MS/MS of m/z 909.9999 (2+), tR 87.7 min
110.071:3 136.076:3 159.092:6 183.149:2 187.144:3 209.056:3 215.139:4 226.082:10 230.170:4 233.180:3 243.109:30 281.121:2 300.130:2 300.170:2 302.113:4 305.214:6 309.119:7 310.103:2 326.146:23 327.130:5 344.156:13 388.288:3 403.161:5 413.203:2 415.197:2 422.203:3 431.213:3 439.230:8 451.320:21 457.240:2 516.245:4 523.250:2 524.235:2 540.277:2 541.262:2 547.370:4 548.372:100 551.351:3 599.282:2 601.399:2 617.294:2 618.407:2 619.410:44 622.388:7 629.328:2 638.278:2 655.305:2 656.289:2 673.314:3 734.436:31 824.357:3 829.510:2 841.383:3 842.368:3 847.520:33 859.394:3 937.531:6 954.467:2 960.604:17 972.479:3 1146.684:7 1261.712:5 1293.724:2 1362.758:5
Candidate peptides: {"NQTLTDWLLDAPK(+304.21)": "99%"}
Elemental formula: C76[13C]7H132N18[15N]2O25
Precursor error: +0.2 ppm
Share of listed intensity explained: 84%
Protein: Synaptojanin-1 (Synj1, Q62910)
Protein's organism: Rattus norvegicus
Observed mass: 1817.985 Da
Order taken from the database: N1-Q2
Ion assignments:
548.37 → y2
619.41 → y3
847.52 → y5
734.44 → y4
243.11 → b2
326.15 → b3-H2O
451.32 → y1
960.60 → y6
344.16 → b3
226.08 → b2-NH3
439.23 → b4-H2O
1146.68 → y7
159.09 → immonium W
305.21 → intact tag
327.13 → b3-NH3
403.16 → int(TDW)
1362.76 → y9
1261.71 → y8
215.14 → int(TL)
516.25 → int(LTDW)
302.11 → int(DW)
859.39 → b7
673.31 → b6
431.21 → int(TLTD)
187.14 → int(TL-CO)
841.38 → b7-H2O
842.37 → b7-NH3
972.48 → b8
655.31 → b6-H2O
541.26 → b5-NH3
601.40 → y3-H2O
415.20 → int(DWL)
457.24 → b4
829.51 → y5-H2O
656.29 → b6-NH3
300.17 → int(WL)
540.28 → b5-H2O
954.47 → b8-H2O

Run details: Organism: Rattus norvegicus. Conditions of this sample: material: hippocampus; time: aged (70 weeks old at start); tmt mix: ethanol gavage and water gavage rats; fraction: 24. enzyme=trypsin. Spectra were acquired on Q Exactive HF.